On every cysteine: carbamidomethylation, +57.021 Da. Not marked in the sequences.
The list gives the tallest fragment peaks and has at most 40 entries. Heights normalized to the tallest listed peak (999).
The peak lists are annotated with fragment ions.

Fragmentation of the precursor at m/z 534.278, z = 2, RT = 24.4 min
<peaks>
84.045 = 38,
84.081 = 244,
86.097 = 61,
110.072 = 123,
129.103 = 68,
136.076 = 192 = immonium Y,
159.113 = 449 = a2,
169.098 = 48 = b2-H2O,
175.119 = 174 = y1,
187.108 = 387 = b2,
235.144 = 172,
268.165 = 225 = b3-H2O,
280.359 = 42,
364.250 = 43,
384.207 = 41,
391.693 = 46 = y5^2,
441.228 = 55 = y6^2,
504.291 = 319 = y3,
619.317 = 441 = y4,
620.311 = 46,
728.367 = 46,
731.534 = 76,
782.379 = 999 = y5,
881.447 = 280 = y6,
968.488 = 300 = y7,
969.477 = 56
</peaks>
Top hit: VSVYDSK[GG]R (99%)
Modifications: a diglycine remnant of ubiquitin on K7 | Molecular formula: C45H74N14O16 | Calculated mass: 1066.5407 Da | Matched intensity: 79% | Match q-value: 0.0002 | Protein's organism: Mus musculus | Measured neutral mass: 1066.541 Da

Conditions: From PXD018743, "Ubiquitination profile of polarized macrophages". The origin of the sample is Mus musculus. Proteolysis: trypsin. Instrument: Q Exactive, HCD.